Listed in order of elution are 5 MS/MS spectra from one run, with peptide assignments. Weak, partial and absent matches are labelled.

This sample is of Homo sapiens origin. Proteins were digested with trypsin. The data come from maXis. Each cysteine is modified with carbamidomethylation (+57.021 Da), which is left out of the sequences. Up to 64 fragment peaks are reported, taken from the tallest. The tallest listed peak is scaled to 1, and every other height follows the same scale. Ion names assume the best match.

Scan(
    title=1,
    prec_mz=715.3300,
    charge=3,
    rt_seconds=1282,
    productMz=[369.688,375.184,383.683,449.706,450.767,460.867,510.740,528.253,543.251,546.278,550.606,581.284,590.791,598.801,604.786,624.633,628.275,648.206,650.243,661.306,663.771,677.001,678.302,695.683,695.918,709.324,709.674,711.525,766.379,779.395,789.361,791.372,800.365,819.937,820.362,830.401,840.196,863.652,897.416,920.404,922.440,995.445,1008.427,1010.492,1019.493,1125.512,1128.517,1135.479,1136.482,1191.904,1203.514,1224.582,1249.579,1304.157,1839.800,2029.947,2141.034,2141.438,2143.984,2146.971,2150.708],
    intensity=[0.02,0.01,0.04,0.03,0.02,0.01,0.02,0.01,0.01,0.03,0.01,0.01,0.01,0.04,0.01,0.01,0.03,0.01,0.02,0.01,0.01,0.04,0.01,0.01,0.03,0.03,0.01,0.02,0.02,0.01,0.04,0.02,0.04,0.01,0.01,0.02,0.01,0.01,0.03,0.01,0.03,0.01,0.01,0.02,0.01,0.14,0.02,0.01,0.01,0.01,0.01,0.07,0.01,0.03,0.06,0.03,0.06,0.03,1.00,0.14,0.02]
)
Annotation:
mz,ion
2143.984,precursor
1125.512,b(9)
1224.582,b(10)
383.683,b(6)²⁺
800.365,y(13)-NH3²⁺
789.361,y(6)
546.278,y(4)
709.324,precursor-H2O³⁺
1010.492,b(8)
920.404,y(7)
661.306,y(5)
528.253,b(4)
Top hit: DRQQTHMLDVMQDHFSR - very strong, 99%
Modified residues: none
Calculated monoisotopic mass: 2142.9687 Da
Mass error: -0.3 ppm
Explained intensity: 57%
Cleavages seen: 8 of 16
Peptide ends: one end was not made by the enzyme

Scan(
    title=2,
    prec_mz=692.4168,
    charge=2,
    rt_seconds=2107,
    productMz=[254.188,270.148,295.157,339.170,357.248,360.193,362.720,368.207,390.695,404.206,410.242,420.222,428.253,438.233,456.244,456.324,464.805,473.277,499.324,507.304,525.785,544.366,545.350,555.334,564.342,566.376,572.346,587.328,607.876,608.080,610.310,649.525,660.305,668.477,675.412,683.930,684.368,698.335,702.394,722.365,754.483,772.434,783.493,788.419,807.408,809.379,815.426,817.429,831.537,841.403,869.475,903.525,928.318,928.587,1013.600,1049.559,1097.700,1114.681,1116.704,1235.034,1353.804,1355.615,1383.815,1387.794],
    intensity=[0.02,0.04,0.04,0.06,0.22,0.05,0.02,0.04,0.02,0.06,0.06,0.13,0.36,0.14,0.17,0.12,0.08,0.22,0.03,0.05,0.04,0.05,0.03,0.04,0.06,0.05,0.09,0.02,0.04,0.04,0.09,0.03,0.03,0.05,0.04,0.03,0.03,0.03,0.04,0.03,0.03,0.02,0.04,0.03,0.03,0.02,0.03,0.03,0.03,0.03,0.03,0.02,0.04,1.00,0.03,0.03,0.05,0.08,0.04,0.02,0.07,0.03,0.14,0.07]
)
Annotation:
mz,ion
928.587,y(8)
428.253,a(5)
473.277,PYVI internal
357.248,y(3)
456.244,b(5)
438.233,b(5)-H2O
456.324,y(4)
572.346,PYVIV internal
1114.681,y(10)
464.805,y(8)²⁺
339.170,b(4)-H2O
668.477,y(6)
360.193,VPY internal
270.148,b(3)
815.426,b(8)
831.537,y(7)
Top hit: S(-18.01)SLSVPYVIVPLK - weak, 45%; or SS(-18.01)LSVPYVIVPLK - weak, 45%; or another sequence or form - very weak, 10%

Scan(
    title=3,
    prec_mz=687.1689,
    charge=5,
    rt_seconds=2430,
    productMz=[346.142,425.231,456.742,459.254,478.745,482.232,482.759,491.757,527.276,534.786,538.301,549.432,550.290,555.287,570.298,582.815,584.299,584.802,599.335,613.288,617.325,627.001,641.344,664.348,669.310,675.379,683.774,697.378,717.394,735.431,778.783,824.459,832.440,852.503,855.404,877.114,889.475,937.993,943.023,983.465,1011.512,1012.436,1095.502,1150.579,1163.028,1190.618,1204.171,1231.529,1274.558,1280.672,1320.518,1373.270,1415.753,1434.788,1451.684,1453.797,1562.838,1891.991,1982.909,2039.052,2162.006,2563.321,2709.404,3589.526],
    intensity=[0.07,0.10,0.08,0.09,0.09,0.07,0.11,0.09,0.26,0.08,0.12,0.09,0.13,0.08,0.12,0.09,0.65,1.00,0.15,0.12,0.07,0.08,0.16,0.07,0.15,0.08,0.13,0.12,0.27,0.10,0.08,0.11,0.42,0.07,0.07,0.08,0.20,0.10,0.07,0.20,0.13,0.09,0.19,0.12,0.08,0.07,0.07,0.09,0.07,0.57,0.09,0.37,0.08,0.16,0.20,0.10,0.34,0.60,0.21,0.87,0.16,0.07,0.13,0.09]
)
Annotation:
mz,ion
2039.052,y(17)
584.299,b(12)²⁺
1891.991,y(16)
1280.672,b(13)
832.440,y(14)²⁺
1562.838,y(13)
717.394,y(12)²⁺
527.276,b(11)²⁺
599.335,b(6)
1011.512,y(17)-NH3²⁺
697.378,b(14)²⁺
482.759,b(10)-H2O²⁺
937.993,y(16)-NH3²⁺
491.757,b(10)²⁺
Top hit: AIT(-18.01)PPHPASQANIIFDITEGNLRDSFDIIKR - very weak, 30%; or AITPPHPAS(-18.01)QANIIFDITEGNLRDSFDIIKR - very weak, 5%; or another sequence or form - moderate, 65%

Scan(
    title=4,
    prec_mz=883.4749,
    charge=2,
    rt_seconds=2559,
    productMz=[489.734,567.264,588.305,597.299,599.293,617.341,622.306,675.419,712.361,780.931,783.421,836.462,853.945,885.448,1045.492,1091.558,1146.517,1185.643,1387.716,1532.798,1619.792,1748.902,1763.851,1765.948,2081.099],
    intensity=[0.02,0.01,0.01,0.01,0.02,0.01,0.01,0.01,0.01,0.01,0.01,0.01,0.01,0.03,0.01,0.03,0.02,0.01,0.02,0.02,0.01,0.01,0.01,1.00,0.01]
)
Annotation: -
Top hit: no peptide assigned

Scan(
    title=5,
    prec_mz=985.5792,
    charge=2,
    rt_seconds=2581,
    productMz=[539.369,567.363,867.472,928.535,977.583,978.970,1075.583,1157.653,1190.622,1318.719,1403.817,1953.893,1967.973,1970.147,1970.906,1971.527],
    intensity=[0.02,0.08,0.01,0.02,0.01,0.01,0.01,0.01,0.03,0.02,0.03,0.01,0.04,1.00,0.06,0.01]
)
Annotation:
mz,ion
1970.147,precursor
567.363,y(5)
1190.622,y(10)
1403.817,b(12)
928.535,y(8)
1318.719,y(11)
1075.583,y(9)
1157.653,b(10)
Top hit: LALLQLKDFDFVPPVVR - strong, 90%
Modified residues: none
Calculated monoisotopic mass: 1969.1401 Da
Mass error: +1.9 ppm
Explained intensity: 88%
Cleavages seen: 6 of 16
Peptide ends: one end was not made by the enzyme